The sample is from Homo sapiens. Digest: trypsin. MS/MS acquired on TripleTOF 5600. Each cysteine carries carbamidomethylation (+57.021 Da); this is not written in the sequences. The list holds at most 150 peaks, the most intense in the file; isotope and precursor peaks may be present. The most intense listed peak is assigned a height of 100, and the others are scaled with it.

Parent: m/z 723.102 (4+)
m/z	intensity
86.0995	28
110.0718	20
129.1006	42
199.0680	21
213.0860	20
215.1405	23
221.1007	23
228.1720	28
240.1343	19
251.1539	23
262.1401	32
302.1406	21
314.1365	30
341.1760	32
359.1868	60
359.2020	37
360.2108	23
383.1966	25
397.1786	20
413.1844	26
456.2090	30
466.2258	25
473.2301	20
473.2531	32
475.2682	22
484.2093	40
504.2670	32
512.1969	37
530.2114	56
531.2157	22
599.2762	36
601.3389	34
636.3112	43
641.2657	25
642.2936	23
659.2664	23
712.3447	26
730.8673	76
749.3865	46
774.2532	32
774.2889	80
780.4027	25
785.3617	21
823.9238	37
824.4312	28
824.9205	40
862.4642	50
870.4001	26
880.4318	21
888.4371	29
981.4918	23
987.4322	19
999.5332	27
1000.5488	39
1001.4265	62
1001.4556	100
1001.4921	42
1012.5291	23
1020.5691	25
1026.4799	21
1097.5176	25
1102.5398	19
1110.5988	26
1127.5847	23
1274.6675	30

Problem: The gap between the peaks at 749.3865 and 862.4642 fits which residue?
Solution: Difference 113.0777, in line with leucine or isoleucine (L/I) (residue mass 113.0841).

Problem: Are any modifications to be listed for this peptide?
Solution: No, nothing to report.

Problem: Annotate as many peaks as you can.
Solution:
b9	1001.4556
y12++	730.8673
y3	359.1868
internal PESTD	530.2114
y7	862.4642
y6	749.3865
y5	636.3112
y14++	823.9238
y2	262.1401
y3-H2O	341.1760
y4-NH3	456.2090
y10	1274.6675
internal PES	314.1365
y15++	888.4371
imm L/I	86.0995
y14++ isotope	824.4312
b2	228.1720
y8	999.5332
b10-NH3	1097.5176
y13++	780.4027
y9	1127.5847
internal PESTD isotope	531.2157
imm H	110.0718
y4	473.2301

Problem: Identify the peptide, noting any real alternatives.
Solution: VKPESTDEDLESVDAFQHLIYNPDK
How sure: 0.99

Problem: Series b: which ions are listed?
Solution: b2 and b9.